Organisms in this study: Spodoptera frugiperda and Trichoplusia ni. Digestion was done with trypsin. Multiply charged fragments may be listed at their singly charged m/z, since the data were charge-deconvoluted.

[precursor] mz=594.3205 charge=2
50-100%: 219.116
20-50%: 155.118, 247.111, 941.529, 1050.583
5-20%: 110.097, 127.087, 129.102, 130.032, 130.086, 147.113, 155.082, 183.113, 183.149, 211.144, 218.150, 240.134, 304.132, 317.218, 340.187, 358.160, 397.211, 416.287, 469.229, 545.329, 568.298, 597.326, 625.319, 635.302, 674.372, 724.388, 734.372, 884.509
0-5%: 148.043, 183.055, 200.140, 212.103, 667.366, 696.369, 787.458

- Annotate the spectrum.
  y1+ +K = 147.113, y2+ +A = 218.150, y3+ +V = 317.218, y4+ +V = 416.287, y5+ +E = 545.329, y6+ +E = 674.372, y7+ +I = 787.458, y8+ +P = 884.509, y9+ +G = 941.529, b2+ +M[Oxidation]V = 247.111, b3+ +G = 304.132, y1-H2O+ = 129.102, y1-NH3+ = 130.086, y2-H2O+ = 200.140, b2-CH4SO+ = 183.113, b3-CH4SO+ = 240.134, a2+ = 219.116, GP-CO internal = 127.087, GP internal = 155.082, PI-CO internal = 183.149, PI internal = 211.144, PIE internal = 340.187, EEV internal = 358.160, GPIE internal = 397.211, PIEE internal = 469.229, PIEEV internal = 568.298, PIEEVV internal = 667.366

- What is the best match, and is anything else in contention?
    M[Oxidation]VGPIEEVVAK (confident)